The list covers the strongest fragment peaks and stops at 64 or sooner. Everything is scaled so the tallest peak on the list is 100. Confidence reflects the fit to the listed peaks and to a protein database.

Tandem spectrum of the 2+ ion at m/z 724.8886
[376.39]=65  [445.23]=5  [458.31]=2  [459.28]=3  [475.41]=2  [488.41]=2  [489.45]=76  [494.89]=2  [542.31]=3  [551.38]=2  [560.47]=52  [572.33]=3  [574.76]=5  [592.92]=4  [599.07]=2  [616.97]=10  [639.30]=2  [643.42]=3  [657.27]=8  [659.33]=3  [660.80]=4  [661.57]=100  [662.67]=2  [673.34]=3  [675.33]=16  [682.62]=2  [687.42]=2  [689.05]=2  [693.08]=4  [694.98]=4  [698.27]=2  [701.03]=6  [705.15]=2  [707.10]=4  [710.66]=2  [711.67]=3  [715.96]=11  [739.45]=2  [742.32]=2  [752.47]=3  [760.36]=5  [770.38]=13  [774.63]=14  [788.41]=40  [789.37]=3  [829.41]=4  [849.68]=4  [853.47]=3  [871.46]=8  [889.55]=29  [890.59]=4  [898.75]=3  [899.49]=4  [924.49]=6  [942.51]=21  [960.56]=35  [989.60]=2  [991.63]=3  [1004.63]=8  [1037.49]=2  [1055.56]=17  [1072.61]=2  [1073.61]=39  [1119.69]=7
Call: TDLDDDITALK(tmt)
Reliability: 99%
Modifications: a TMT 6/10/11-plex tag on K11 | Share of listed intensity explained: 83% | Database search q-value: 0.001 | Protein match: Parafibromin (CDC73, Q6P1J9) | Protein positions: 199-209 | Taxon: Homo sapiens | Order not fixed by the main ion series: T1-D2
Interpreted peaks:
m/z 376.39: y1
m/z 445.23: b4
m/z 489.45: y2
m/z 542.31: b5-H2O
m/z 560.47: y3
m/z 616.97: y9++
m/z 643.42: y4-H2O
m/z 657.27: b6-H2O
m/z 661.57: y4
m/z 662.67: y4 13C
m/z 675.33: b6
m/z 715.96: p-H2O++
m/z 770.38: b7-H2O
m/z 774.63: y5
m/z 788.41: b7
m/z 789.37: b7 13C
m/z 871.46: b8-H2O
m/z 889.55: y6 or b8
m/z 942.51: b9-H2O
m/z 960.56: b9
m/z 1004.63: y7
m/z 1055.56: b10-H2O
m/z 1073.61: b10
m/z 1119.69: y8

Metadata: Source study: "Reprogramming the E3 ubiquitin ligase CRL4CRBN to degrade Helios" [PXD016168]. Material from Homo sapiens was analysed. The sample: run type: fraction series; strain: Jurkat; material: cells; health: T-cell acute lymphoblastic leukemia cell line; time: 4 hours; tmt channels: vehicle (DMSO) x3, ALV1 1 µM, ALV2 1 µM; fraction: 14. Digestion enzyme: trypsin. The instrument was Orbitrap Fusion Lumos, and the fragmentation method was CID. Fragment tolerance: 0.5 m/z.